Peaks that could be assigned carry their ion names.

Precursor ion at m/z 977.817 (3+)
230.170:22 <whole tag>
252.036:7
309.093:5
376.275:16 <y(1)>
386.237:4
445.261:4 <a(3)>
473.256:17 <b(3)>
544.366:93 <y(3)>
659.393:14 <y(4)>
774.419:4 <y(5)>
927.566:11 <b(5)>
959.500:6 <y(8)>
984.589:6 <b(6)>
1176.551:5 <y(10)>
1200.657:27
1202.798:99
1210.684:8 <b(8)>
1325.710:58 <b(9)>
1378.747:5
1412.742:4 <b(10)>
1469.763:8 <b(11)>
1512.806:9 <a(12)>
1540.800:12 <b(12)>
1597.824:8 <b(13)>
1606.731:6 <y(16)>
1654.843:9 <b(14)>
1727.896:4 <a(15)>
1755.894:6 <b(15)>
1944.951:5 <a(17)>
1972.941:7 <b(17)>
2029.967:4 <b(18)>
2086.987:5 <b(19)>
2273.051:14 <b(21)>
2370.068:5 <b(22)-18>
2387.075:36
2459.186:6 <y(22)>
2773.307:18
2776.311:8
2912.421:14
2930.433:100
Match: [+229.1629]-GGEPK[+229.1629]GPEDSGAGGTGC[+57.0215]GGADDPAK[+229.1629] (confidence 99%)
Modified residues: a TMT 6/10/11-plex tag on the N-terminus, a TMT 6/10/11-plex tag on K5, carbamidomethylation on C17 and a TMT 6/10/11-plex tag on K25
Chemical formula: C112[13C]12H198N31[15N]3O45S
Calculated mass: 2930.4285 Da
Matched intensity: 54%
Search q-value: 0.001
Protein's organism: Homo sapiens
Residues whose order the peaks leave open: G1-E3, P4-K5, P7-E8, G16-C17, P23-A24

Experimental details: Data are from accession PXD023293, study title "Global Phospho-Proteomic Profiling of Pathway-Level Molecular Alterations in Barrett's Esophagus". Organism: Homo sapiens. The sample: material: esophageal biopsy; multiplexed: Barrett's esophagus, paired adjacent normal and non-Barrett's control biopsies. Peptides were generated by digestion with trypsin. What were the spectra measured on? Q Exactive HF-X. Note that fragments of known charge are reported as if singly charged.